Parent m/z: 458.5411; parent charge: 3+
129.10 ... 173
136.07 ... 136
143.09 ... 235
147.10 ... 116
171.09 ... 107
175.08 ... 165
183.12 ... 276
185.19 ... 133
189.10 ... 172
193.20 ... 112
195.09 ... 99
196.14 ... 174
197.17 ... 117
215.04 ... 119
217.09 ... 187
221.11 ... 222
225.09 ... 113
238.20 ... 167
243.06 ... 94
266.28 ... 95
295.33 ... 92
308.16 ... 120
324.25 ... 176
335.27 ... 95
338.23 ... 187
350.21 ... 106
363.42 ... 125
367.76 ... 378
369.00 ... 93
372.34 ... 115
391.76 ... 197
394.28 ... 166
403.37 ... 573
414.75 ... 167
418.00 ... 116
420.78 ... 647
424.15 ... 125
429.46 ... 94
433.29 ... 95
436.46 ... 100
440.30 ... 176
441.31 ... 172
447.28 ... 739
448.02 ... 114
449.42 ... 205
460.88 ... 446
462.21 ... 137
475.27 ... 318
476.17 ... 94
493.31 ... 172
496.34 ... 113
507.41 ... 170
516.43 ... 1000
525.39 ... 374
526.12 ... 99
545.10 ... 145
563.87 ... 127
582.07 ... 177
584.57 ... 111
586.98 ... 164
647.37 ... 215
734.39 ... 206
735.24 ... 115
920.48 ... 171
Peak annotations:
  175.08 y1 +R
  338.23 y2 +Y
  475.27 y3 +H
  647.37 y5 +GD
  734.39 y6 +S
  367.76 y6^2
  403.37 y7^2 +A
  920.48 y8 +D
  460.88 y8^2
  525.39 y9^2 +E
  582.07 y10^2 +I
  420.78 y11^3 +P
  516.43 y9-H2O^2
  195.09 b2-NH3
  136.07 imm. Y
  476.17 y3 isotope
  735.24 y6 isotope
Call: NPIEDASGDHYR
Probability correct: 99%
Elemental formula: C57H84N18O22 | Calculated monoisotopic mass: 1372.6008 Da | Taxon: Ruminiclostridium cellulolyticum | Residues the ladder does not order: G8-D9

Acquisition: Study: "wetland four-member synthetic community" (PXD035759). The sample: organism: Ruminiclostridium cellulolyticum + Desulfovibrio vulgaris + Methanospirillum hungatei + Methanosaeta concilii; strain: H10 + Hildenborough + JF-1 + GP6; material: cells (quad-culture cell pellet); medium: modified VM medium with 10 g/L cellulose. Digested with trypsin. Note that the data were acquired on LTQ Orbitrap Elite with HCD fragmentation. MS2 resolution: low (0.5 m/z tolerance).